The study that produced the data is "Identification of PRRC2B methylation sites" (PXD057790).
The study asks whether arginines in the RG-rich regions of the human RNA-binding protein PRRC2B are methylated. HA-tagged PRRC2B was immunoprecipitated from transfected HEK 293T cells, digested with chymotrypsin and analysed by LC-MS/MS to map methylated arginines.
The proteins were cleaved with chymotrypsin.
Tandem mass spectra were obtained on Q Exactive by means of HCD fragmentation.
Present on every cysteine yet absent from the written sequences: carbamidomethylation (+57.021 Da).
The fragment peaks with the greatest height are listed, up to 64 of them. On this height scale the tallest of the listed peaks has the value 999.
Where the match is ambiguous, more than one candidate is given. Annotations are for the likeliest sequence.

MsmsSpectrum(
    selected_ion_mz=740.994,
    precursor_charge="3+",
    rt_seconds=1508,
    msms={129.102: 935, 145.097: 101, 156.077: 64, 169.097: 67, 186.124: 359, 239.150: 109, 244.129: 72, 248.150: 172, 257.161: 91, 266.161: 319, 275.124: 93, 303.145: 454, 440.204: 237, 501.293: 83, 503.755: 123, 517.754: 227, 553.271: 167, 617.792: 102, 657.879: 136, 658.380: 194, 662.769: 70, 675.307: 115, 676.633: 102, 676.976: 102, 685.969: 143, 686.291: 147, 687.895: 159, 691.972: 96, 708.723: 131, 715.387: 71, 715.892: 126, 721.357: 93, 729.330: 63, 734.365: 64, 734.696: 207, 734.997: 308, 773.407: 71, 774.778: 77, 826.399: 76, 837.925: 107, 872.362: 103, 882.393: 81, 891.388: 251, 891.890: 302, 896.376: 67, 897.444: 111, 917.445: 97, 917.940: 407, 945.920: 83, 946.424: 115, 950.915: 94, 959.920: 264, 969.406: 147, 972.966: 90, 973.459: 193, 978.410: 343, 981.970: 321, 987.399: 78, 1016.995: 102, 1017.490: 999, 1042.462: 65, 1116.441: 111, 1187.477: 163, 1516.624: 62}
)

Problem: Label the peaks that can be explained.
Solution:
| m/z | ion |
|---|---|
| 248.150 | b2-18 |
| 266.161 | b2 |
| 275.124 | int. HH |
| 303.145 | y2 |
| 440.204 | y3 |
| 517.754 | b9^2 |
| 553.271 | b10^2 |
| 617.792 | b11^2 |
| 662.769 | y11^2 |
| 675.307 | b12^2 |
| 734.997 | prec-18^3 |
| 826.399 | b7 |
| 872.362 | y7 |
| 882.393 | b16-18^2 |
| 891.388 | b16^2 |
| 891.890 | b16^2+i |
| 897.444 | b8 |
| 950.915 | b17-18^2 |
| 959.920 | b17^2 |
| 978.410 | y17^2 |
| 987.399 | y8 |
| 1042.462 | y18^2 |
| 1116.441 | y9 |
| 1187.477 | y10 |

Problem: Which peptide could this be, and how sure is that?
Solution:
1) HKSKSEEAHAEDSVMDHHF (99%)

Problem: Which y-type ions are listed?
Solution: y2, y3, y7, y8, y9, y10, y11, y17 and y18.

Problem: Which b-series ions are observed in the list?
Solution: b2, b7, b8, b9, b10, b11, b12, b16 and b17.